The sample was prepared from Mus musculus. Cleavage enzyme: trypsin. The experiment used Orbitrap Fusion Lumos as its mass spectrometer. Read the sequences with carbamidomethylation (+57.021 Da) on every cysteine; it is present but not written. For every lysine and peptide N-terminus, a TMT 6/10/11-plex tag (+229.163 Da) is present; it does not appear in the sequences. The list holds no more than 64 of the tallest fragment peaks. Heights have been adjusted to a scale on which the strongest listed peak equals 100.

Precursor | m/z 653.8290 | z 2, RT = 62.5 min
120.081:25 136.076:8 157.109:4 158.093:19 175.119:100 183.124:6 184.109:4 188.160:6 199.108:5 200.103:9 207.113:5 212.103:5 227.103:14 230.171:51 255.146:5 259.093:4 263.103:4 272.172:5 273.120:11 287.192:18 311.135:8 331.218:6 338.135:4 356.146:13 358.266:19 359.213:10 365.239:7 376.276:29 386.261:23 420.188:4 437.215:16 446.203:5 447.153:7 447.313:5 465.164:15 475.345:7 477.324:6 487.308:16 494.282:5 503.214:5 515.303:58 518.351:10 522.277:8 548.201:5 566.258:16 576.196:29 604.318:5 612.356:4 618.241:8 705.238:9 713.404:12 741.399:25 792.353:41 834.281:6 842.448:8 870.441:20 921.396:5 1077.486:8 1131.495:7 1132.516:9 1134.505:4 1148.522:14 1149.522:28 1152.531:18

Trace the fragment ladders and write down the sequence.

The precursor m/z of 653.8290 at charge 2+ translates to a neutral mass of 1305.643 Da.

y ions, from the C-terminus, starting at water plus a proton (19.018):
y1 175.119: +156.101 = R
y3 437.215: +262.096 = possibly D + F, or M + M (order not shown)
y4 566.258: +129.043 = E
y6 792.353: +226.095 = possibly E + P (order not shown)
y7 921.396: +129.043 = E
From the end of the y ladder to the whole peptide (MH+): 385.25 = possibly R, or G + V, after taking off the terminal +229.16 (order not shown)

Reading the b ions from the N-terminus, with a proton (1.007) as the start:
b1 287.192: +286.185 = G with the terminal +229.16
b2 386.261: +99.069 = V
b3 515.303: +129.042 = E
b4 612.356: +97.053 = P
b5 741.399: +129.043 = E
b6 870.441: +129.042 = E
From: last b ion; to: whole peptide (MH+ - H2O); difference: 418.20 = a gap that this step does not resolve

The steps fix GVEPEE[gap 262.096]R, where a mass stands for residues that they leave open.

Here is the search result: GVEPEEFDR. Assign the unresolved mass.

- FD: calculated 262.095, observed 262.096
Whole peptide: calculated 1305.640 Da, measured 1305.643.

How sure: 99%
Marked peaks: 120.081 imm. F, 157.109 y1-H2O, 158.093 y1-NH3, 175.119 y1, 199.108 internal EP-CO, 227.103 internal EP, 230.171 tag ion, 259.093 internal EE, 263.103 internal FD, 273.120 y2-NH3, 287.192 b1, 338.135 internal EPE-H2O, 356.146 internal EPE, 358.266 a2, 386.261 b2, 420.188 y3-NH3, 437.215 y3, 487.308 a3, 503.214 internal PEEF, 515.303 b3, 566.258 y4, 612.356 b4, 618.241 internal PEEFD, 713.404 a5, 741.399 b5, 792.353 y6, 842.448 a6, 870.441 b6, 921.396 y7